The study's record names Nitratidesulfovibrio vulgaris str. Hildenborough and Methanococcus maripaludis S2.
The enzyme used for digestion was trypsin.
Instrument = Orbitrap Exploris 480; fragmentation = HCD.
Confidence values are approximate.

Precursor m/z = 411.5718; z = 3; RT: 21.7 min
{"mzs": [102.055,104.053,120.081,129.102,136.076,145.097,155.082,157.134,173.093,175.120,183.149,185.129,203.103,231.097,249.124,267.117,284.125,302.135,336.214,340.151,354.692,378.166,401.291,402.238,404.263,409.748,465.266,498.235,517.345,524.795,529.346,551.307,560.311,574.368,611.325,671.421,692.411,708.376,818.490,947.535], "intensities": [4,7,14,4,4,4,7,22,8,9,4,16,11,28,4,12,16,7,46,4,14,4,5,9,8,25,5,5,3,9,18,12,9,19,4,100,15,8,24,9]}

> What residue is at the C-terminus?
The residue is arginine (R).

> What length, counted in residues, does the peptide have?
11 residues in total.

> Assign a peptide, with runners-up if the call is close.
IATEFPGLTKR
Reliability: almost certain

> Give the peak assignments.
imm(E) at 102.055 | imm(F) at 120.081 | AT-CO internal at 145.097 | PG internal at 155.082 | a2 at 157.134 | AT internal at 173.093 | y1 at 175.120 | b2 at 185.129 | TE-CO internal at 203.103 | TE internal at 231.097 | ATE-H2O internal at 284.125 | ATE internal at 302.135 | y6++ at 336.214 | TEF internal at 378.166 | y3 at 404.263 | y7++ at 409.748 | y8-H2O++ at 465.266 | y4 at 517.345 | y9++ at 524.795 | y10-H2O++ at 551.307 | y10++ at 560.311 | y5 at 574.368 | y6 at 671.421 | y7 at 818.490 | y8 at 947.535

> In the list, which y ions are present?
y1, y3, y4, y5, y6, y7, y8, y9 and y10.

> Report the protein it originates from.
ATP phosphoribosyltransferase (hisG, P60807, Methanococcus maripaludis), residues 116 to 126.

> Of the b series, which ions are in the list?
b2.